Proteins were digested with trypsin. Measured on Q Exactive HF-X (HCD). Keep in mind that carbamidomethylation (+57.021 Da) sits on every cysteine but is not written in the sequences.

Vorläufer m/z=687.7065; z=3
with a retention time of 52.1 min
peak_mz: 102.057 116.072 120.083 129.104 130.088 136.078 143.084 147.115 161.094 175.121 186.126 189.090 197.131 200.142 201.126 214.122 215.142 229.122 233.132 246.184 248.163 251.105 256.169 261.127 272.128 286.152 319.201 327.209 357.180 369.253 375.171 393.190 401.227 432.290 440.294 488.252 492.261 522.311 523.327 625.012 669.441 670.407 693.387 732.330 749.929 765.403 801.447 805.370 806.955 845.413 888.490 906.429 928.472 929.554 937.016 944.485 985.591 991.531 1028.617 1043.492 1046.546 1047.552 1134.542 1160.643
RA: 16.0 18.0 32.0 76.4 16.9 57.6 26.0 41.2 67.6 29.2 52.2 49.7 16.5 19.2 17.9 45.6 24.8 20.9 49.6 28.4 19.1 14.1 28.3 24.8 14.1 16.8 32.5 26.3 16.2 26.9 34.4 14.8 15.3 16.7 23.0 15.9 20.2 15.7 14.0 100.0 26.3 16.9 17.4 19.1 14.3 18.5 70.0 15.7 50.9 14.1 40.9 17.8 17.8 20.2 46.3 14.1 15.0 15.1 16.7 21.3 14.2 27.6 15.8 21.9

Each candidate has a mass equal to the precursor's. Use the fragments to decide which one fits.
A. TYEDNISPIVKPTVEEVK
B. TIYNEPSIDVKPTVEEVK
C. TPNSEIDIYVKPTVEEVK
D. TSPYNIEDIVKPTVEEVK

D fits best. b and y ion matches: 5 for A, 7 for B, 5 for C and 11 for D.

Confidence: almost certain
Peaks accounted for: 625.012 -> y16^3+, 129.104 -> y1-18, 801.447 -> y7, 161.094 -> a2, 136.078 -> Y immonium, 806.955 -> y14^2+, 189.090 -> b2, 937.016 -> y16^2+, 147.115 -> y1, 888.490 -> y15^2+, 375.171 -> int(PYN), 246.184 -> y2, 327.209 -> int(KPT), 929.554 -> y8, 732.330 -> int(PYNIED), 693.387 -> y12^2+, 130.088 -> y1-17, 1028.617 -> y9, 357.180 -> int(NIE), 102.057 -> E immonium, 401.227 -> y7^2+, 749.929 -> y13^2+